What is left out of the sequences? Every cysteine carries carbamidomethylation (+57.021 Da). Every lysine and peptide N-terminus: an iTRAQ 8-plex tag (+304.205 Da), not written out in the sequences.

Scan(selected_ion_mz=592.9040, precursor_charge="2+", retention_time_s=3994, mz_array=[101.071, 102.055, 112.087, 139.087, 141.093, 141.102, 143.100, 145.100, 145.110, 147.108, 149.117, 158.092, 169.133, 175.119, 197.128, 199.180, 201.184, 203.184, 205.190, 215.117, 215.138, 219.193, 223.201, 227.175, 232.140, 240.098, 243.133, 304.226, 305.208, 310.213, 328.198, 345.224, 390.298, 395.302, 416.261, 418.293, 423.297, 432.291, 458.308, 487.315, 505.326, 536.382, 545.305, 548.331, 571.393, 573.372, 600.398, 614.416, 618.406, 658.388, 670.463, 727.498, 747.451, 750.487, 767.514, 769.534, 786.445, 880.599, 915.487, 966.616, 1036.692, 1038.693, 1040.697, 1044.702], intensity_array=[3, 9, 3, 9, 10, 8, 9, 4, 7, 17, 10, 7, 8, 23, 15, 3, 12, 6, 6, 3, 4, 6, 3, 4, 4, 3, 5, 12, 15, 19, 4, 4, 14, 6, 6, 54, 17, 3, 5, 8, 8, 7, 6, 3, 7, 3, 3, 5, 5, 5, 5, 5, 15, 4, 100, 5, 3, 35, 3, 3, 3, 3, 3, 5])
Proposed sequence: LPVLLLGR
Confidence: confident
Next best: none close
PTMs: only the fixed ones
Monoisotopic mass: 1183.7959 Da
Explained intensity: 47%
Backbone bonds with an ion: 7 of 7
Protein match: Serine protease HTRA1 (HTRA1, Q92743)
Location: 262-269
Observed mass: 1183.793 Da
Order taken from the database: none
Peaks accounted for: 112.087 (immonium R-NH3), 158.092 (y1-NH3), 175.119 (y1), 215.117 (y2-NH3), 232.140 (y2), 310.213 (PVL internal), 328.198 (y3-NH3), 345.224 (y3), 390.298 (a1), 418.293 (b1), 423.297 (PVLL internal), 458.308 (y4), 536.382 (PVLLL internal), 571.393 (y5), 614.416 (b3), 670.463 (y6), 727.498 (b4), 750.487 (y7-NH3), 767.514 (y7)
Further peaks fit a co-eluting peptide: LSLEIEQLELQR/3 at m/z 592.34, with 416.261 (y3), 505.326 (b2), 545.305 (y4), 658.388 (y5), 747.451 (b4), 786.445 (y6), 915.487 (y7)

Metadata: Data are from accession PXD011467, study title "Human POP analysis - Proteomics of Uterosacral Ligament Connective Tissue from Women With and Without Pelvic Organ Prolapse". Organism of origin: Homo sapiens. Experimental condition: material: uterosacral ligament connective tissue. The sample was digested using trypsin. What were the spectra measured on? Q Exactive.